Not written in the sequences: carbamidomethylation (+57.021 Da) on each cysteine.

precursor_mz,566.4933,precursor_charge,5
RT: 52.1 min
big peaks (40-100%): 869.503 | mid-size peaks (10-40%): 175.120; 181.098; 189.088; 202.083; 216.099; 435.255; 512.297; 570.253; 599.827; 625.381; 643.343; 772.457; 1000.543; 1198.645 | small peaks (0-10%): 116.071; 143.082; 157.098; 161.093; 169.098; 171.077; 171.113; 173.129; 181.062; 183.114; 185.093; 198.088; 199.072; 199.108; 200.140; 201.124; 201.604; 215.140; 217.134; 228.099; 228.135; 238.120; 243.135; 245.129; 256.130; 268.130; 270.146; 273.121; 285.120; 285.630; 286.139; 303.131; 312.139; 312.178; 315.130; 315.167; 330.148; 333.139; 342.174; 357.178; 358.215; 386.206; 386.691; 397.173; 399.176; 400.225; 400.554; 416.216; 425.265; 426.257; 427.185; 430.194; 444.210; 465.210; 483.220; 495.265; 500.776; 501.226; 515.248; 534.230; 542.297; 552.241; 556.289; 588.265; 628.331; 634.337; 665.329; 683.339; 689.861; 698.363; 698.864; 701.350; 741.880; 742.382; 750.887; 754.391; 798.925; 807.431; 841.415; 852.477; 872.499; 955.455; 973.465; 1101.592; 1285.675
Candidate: STGSPASLASNLEISQSPTMPFLSLHR
How sure: firm, 99%
Chemical formula: C122H198N34O41S | Calculated monoisotopic mass: 2827.4174 Da | Share of listed intensity explained: 85% | Bonds covered: 19 of 26 | Source protein: TIR domain-containing adapter molecule 1 (TICAM1, Q8IUC6) | Position in protein: 196-222 | Measured neutral mass: 2827.430 Da | Order not shown by the fragments: S1-T2, G3-S4, A6-S7, A9-N11, L12-E13, S15-Q16
Fragment ions: SP-CO internal = 157.098 | a2 = 161.093 | PA internal = 169.098 | b2-H2O = 171.077 | PT-CO internal = 171.113 | SL-CO internal = 173.129 | y1 = 175.120 | PT-H2O internal = 181.098 | SL-H2O internal = 183.114 | SP internal = 185.093 | b2 = 189.088 | SQ-H2O internal = 198.088 | PT internal = 199.108 | NL-CO internal = 200.140 | SL internal = 201.124 | SN internal = 202.083 | LE-CO internal = 215.140 | SQ internal = 216.099 | PF-CO internal = 217.134 | b3-H2O = 228.099 | NL internal = 228.135 | SPA-H2O internal = 238.120 | LE internal = 243.135 | PF internal = 245.129 | SPA internal = 256.130 | SPT-H2O internal = 268.130 | ASN internal = 273.121 | SQS-H2O internal = 285.120 | SPT internal = 286.139 | SQS internal = 303.131 | PTM-H2O internal = 312.139 | y2 = 312.178 | b4-H2O = 315.130 | SNL internal = 315.167 | PTM internal = 330.148 | b4 = 333.139 | NLE internal = 357.178 | PFL internal = 358.215 | LASN internal = 386.206 | ISQS internal = 416.216 | y3 = 425.265 | b5 = 430.194 | y7++ = 435.255 | SNLE internal = 444.210 | b6-H2O = 483.220 | y4-NH3 = 495.265 | y8++ = 500.776 | y4 = 512.297 | y9-H2O++ = 542.297 | b7-H2O = 570.253 | b7 = 588.265 | y10++ = 599.827 | y5 = 625.381 | y11-H2O++ = 634.337 | y11++ = 643.343 | b8-H2O = 683.339 | y12-H2O++ = 698.363 | y12-NH3++ = 698.864 | b8 = 701.350 | y13-H2O++ = 741.880 | y13-NH3++ = 742.382 | y13++ = 750.887 | y6 = 772.457 | y14-NH3++ = 798.925 | y14++ = 807.431 | b10-H2O = 841.415 | y7-NH3 = 852.477 | y7 = 869.503 | b11-H2O = 955.455 | b11 = 973.465 | y8 = 1000.543 | y9 = 1101.592 | y10 = 1198.645 | y11 = 1285.675

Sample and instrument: Sample species: Homo sapiens. The peptides come from proteins digested with trypsin. For these spectra the fragmentation method was HCD.